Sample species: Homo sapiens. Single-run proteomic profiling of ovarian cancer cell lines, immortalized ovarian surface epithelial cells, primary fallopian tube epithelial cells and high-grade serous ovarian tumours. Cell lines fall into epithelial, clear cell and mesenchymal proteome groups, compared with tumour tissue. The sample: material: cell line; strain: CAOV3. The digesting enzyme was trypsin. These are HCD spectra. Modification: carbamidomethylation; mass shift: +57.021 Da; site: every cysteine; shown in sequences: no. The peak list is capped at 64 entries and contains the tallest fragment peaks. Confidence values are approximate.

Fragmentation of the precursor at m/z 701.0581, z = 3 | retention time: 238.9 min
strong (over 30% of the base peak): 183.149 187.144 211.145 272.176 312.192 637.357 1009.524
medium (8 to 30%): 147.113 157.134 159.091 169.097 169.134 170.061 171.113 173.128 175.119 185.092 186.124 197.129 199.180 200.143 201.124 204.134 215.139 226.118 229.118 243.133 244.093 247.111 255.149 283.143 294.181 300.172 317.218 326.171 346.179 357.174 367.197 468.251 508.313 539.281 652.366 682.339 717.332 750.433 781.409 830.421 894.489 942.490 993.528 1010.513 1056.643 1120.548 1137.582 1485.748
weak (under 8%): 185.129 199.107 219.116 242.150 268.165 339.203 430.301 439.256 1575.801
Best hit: TIPLTPVEIQDLELATGYK
Reliability: 90%
Modified residues: none | Formula: C96H157N21O31 | Calculated mass: 2100.1354 Da | Matched intensity: 62% | Source protein: Interleukin-27 receptor subunit alpha (IL27RA, Q6UWB1) | Residues: 185-203 | Organism: Homo sapiens | Residues the ladder does not order: T1-I2, L4-I9, G17-Y18
Identified fragments:
m/z 147.113: y1 +K
m/z 367.197: y3 +GY
m/z 468.251: y4 +T
m/z 539.281: y5 +A
m/z 652.366: y6 +L
m/z 781.409: y7 +E
m/z 894.489: y8 +L
m/z 1009.524: y9 +D
m/z 1137.582: y10 +Q
m/z 215.139: b2 +TI
m/z 312.192: b3 +P
m/z 1120.548: y10-NH3
m/z 830.421: y15-NH3 2+
m/z 197.129: b2-H2O
m/z 294.181: b3-H2O
m/z 508.313: b5-H2O
m/z 187.144: a2
m/z 157.134: internal-LA-CO
m/z 171.113: internal-TP-CO
m/z 183.149: internal-IP-CO
m/z 185.129: internal-LA
m/z 199.107: internal-TP
m/z 201.124: internal-VE-CO
m/z 211.145: internal-IP
m/z 229.118: internal-VE
m/z 242.150: internal-IQ
m/z 243.133: internal-EI
m/z 244.093: internal-QD
m/z 326.171: internal-PVE
m/z 357.174: internal-IQD
m/z 439.256: internal-PVEI
m/z 637.357: internal-PLTPVE
m/z 682.339: internal-PVEIQD